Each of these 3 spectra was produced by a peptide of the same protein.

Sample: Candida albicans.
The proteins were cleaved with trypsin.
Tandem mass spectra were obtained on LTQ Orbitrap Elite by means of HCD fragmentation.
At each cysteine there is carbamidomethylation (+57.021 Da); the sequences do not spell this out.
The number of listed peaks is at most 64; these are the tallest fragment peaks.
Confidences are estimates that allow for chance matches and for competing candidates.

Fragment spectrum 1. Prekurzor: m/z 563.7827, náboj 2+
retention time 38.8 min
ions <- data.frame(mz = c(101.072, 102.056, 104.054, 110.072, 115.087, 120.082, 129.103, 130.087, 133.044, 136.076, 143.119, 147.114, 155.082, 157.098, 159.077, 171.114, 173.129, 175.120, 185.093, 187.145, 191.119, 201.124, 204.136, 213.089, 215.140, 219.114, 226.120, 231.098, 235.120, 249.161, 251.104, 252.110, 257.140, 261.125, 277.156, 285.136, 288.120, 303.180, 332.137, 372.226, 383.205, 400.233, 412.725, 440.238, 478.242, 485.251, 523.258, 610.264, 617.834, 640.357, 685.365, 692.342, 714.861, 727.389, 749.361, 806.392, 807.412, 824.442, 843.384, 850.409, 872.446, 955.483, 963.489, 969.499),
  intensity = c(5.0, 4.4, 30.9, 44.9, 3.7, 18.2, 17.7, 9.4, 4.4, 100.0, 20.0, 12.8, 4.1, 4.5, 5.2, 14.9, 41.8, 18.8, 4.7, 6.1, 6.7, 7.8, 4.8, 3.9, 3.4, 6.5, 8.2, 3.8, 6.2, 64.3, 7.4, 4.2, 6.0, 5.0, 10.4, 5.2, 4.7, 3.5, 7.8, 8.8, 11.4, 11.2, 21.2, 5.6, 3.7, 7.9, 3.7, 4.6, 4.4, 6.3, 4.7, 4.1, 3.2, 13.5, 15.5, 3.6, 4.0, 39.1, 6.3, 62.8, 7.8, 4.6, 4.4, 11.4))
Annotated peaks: 175.120 y(1) +R | 303.180 y(2) +Q | 400.233 y(3) +P | 692.342 y(5) +EY | 749.361 y(6) +G | 850.409 y(7) +T | 963.489 y(8) +I | 277.156 b(2) +YI | 383.205 y(3)-NH3 | 249.161 a(2) | 288.120 internal TGE | 101.072 Q immonium | 102.056 E immonium | 136.076 Y immonium
Sequence: YITGEYPQR [firm]

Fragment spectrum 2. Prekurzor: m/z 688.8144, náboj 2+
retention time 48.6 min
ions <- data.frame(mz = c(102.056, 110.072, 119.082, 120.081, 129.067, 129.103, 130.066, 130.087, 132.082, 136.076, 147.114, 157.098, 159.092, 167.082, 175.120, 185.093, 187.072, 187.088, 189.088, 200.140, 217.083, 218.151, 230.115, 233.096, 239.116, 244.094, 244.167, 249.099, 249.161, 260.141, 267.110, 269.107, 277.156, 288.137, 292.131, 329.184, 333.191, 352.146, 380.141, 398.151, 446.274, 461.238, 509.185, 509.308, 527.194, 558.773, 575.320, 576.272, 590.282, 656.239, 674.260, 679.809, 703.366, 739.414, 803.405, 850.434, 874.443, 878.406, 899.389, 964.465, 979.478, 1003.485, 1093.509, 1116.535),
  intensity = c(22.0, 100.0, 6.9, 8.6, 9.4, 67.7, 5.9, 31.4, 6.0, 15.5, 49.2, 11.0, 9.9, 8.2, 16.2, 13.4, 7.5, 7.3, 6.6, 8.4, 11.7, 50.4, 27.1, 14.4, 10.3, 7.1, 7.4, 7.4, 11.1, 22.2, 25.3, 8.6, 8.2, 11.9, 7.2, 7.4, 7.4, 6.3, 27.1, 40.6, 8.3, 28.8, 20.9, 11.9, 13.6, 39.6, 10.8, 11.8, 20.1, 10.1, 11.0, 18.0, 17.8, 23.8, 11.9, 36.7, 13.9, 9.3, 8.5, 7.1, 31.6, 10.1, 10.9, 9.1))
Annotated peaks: 147.114 y(1) +K | 218.151 y(2) +A | 461.238 y(5) +GGE | 590.282 y(6) +E | 703.366 y(7) +L | 850.434 y(8) +F | 979.478 y(9) +E | 1116.535 y(10) +H | 558.773 y(10)++ | 398.151 b(3) +EMH | 527.194 b(4) +E | 674.260 b(5) +F | 129.103 y(1)-H2O | 130.087 y(1)-NH3 | 200.140 y(2)-H2O | 329.184 y(3)-H2O | 380.141 b(3)-H2O | 509.185 b(4)-H2O | 102.056 a(1) | 233.096 a(2) | 679.809 precursor-H2O++ | 187.072 internal EG | 239.116 internal HE-CO | 244.094 internal EGG | 249.099 internal HE-H2O | 267.110 internal HE | 269.107 internal MH | 110.072 H immonium | 120.081 F immonium
Sequence: EMHEFLEGGEAK [firm]
Likely also present: GVSEEANLNETGR (2+), giving 157.098 b(2) | 175.120 y(1) | 333.191 y(3) | 803.405 y(7) | 874.443 y(8) | 1003.485 y(9)

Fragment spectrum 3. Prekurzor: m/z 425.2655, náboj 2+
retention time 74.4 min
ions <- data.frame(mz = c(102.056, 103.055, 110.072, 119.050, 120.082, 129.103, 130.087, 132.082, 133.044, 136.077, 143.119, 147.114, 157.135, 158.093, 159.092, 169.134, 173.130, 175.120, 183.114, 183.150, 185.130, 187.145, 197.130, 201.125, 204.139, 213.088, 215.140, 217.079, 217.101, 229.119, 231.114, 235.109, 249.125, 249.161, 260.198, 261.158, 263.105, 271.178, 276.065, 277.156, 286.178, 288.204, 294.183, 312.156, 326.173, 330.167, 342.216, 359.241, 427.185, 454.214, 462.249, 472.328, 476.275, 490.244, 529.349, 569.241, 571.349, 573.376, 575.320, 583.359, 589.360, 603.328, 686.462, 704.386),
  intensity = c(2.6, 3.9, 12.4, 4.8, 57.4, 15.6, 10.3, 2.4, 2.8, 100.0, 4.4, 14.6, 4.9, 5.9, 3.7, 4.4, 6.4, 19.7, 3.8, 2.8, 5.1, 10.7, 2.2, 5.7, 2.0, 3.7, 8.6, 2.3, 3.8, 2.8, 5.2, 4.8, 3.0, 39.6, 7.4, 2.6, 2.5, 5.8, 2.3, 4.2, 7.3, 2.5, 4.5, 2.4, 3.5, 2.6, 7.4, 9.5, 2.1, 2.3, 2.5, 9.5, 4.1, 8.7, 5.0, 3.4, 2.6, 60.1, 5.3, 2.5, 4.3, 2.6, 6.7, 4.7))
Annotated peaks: 175.120 y(1) +R | 288.204 y(2) +L | 359.241 y(3) +A | 472.328 y(4) +I | 573.376 y(5) +T | 686.462 y(6) +I | 277.156 b(2) +YI | 158.093 y(1)-NH3 | 271.178 y(2)-NH3 | 342.216 y(3)-NH3 | 249.161 a(2) | 157.135 internal IA-CO | 185.130 internal IA | 187.145 internal IT-CO | 197.130 internal IT-H2O | 215.140 internal IT | 286.178 internal TIA | 136.077 Y immonium
Sequence: YITIALR [firm]

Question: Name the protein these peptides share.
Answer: Acyl-coenzyme A oxidase (PXP2, Q5AJD6).

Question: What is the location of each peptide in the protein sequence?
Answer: EMHEFLEGGEAK (55-66), YITIALR (336-342), YITGEYPQR (630-638).

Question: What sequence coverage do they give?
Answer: Coverage = 28/724 residues = 4%.